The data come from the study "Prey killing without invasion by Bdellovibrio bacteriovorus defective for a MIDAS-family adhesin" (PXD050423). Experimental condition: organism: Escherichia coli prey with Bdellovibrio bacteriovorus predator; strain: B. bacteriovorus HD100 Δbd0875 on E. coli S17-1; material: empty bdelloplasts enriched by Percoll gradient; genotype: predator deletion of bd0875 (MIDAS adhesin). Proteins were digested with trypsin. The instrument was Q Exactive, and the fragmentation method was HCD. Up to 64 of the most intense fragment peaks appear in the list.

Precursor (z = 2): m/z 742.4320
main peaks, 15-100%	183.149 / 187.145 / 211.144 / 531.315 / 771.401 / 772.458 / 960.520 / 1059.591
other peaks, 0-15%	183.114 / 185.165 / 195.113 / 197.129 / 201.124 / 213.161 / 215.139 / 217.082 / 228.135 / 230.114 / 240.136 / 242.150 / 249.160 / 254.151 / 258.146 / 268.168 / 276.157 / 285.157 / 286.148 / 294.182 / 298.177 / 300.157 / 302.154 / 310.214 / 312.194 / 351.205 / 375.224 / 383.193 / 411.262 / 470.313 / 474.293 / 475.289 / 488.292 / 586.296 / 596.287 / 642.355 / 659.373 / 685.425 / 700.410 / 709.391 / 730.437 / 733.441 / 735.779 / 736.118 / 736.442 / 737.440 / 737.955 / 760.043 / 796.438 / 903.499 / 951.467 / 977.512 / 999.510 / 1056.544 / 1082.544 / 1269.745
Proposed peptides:
- ITPIVGMLQGVVEK (99%)
PTMs: none; Theoretical neutral mass: 1482.8480 Da; Precursor mass error: +1.0 ppm; Explained intensity: 36%; Bonds covered: 11 of 13
Peak identities:
mz,ion
187.145,a(2)
197.129,b(2)-H2O
215.139,b(2)
258.146,y(2)-H2O
276.157,y(2)
285.157,int(QGV)
294.182,b(3)-H2O
302.154,int(GML)
310.214,int(PIV)
312.194,b(3)
375.224,y(3)
411.262,int(TPIV)
474.293,y(4)
531.315,y(5)
659.373,y(6)
772.458,y(7)
903.499,y(8)
960.520,y(9)
1059.591,y(10)